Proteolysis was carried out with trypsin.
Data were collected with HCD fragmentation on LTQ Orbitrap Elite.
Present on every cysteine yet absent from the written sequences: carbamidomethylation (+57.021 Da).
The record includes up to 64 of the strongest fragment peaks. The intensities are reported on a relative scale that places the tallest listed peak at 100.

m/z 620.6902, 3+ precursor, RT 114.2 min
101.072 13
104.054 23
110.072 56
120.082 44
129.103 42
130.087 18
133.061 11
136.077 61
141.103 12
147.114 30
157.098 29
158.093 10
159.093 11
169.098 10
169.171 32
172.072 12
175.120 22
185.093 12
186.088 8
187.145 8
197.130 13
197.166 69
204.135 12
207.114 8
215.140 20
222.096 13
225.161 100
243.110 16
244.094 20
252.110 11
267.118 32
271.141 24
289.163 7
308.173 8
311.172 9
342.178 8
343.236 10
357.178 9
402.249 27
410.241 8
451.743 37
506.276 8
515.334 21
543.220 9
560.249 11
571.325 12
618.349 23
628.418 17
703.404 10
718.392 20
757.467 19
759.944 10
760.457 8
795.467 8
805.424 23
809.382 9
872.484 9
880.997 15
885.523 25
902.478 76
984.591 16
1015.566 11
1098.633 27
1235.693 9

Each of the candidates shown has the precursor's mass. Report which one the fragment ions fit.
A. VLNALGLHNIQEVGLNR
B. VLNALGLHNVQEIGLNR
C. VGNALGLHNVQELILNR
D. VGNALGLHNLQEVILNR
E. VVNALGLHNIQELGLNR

Choice C, VGNALGLHNVQELILNR. How many b and y ions does each candidate match? 4 for A, 4 for B, 18 for C, 15 for D and 4 for E.

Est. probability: 0.99
Interpreted peaks: immonium H at 110.072, a2 at 129.103, b2 at 157.098, y3 at 402.249, y9 at 1098.633, y7 at 885.523, b3 at 271.141, y10^2 at 618.349, y1 at 175.120, y4 at 515.334, y6 at 757.467, y5 at 628.418, int. GNA at 243.110, y8 at 984.591, y16^2 at 880.997, immonium Q at 101.072, y1-NH3 at 158.093, y12^2 at 703.404, y13^2 at 759.944, int. VQE at 357.178, y10 at 1235.693, y16-NH3^2 at 872.484, b4 at 342.178, y14^2 at 795.467, int. GLH at 308.173, y2 at 289.163